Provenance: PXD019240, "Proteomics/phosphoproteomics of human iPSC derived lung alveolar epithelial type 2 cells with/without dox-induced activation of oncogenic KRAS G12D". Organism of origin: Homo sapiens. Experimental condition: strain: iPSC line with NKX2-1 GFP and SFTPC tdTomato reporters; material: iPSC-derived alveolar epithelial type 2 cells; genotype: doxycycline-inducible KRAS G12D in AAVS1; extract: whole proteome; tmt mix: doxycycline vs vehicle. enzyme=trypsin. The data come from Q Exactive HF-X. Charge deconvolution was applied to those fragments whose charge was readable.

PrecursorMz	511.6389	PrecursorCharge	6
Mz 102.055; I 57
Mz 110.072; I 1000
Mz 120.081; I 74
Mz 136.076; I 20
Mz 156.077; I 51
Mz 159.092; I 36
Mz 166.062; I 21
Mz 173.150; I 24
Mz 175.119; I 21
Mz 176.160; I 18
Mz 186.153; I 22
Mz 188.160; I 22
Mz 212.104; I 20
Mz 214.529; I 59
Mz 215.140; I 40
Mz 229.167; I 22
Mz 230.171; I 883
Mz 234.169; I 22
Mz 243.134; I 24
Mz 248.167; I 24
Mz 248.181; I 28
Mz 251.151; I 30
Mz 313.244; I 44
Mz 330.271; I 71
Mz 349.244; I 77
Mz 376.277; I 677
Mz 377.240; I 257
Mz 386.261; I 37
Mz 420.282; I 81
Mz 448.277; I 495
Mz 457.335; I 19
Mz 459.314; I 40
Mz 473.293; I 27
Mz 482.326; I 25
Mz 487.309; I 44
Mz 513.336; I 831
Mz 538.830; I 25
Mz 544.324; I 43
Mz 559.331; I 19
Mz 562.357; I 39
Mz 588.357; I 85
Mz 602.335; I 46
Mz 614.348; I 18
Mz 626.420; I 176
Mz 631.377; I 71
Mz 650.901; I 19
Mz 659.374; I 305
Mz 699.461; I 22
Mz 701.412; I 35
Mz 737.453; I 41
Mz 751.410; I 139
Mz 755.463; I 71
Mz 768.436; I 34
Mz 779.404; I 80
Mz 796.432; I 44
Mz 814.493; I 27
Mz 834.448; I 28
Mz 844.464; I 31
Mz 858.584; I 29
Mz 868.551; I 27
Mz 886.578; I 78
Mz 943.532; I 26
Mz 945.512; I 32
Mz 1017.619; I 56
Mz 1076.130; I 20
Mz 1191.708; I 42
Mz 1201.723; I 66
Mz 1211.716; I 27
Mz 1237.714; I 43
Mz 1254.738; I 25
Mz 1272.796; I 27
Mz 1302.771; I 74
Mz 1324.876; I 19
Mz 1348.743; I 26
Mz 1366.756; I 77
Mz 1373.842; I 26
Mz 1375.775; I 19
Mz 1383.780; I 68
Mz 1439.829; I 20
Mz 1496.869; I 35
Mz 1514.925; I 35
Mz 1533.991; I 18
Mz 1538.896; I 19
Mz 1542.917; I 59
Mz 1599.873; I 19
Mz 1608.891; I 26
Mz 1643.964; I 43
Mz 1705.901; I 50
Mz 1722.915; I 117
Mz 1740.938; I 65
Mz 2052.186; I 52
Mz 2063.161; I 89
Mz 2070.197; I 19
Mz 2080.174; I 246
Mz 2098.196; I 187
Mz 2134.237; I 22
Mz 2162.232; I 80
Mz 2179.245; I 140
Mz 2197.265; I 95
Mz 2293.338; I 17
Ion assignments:
imm. E 102.055
imm. H 110.072
imm. F 120.081
internal PN 212.104
internal EL-CO 215.140
tag ion 230.171
internal EL 243.134
internal LH 251.151
a(1) 349.244
y(1) 376.277
b(1) 377.240
a(2) 420.282
b(2) 448.277
internal K(tmt)V 457.335
internal TK(tmt) 459.314
internal DK(tmt) 473.293
internal K(tmt)E 487.309
y(2) 513.336
internal TK(tmt)E 588.357
internal EDK(tmt) 602.335
y(3) 626.420
a(4) 631.377
b(4) 659.374
internal K(tmt)VIE 699.461
y(4)-H2O 737.453
y(4) 755.463
a(5) 768.436
b(5)-NH3 779.404
b(5) 796.432
y(5) 868.551
b(7)-NH3 1237.714
b(7) 1254.738
y(7) 1324.876
b(8)-NH3 1366.756
b(8) 1383.780
b(9) 1496.869
b(10)-NH3 1608.891
b(11)-H2O 1722.915
b(11) 1740.938
a(12) 2070.197
b(12)-H2O 2080.174
b(12) 2098.196
b(13)-H2O 2179.245
b(13) 2197.265
b(14)-NH3 2293.338
Suggested sequence: (tmt)-FAPNHTK(tmt)ELEDK(tmt)VIELHK(tmt)
P(correct): 99%
Runners-up: nothing close
Calculated mass: 3063.7892 Da; Explained intensity: 77%; Bonds covered: 14 of 17; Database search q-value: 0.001; Protein match: Band 4.1-like protein 3 (EPB41L3, Q9Y2J2); Residues: 255-272; Precursor neutral mass: 3063.790 Da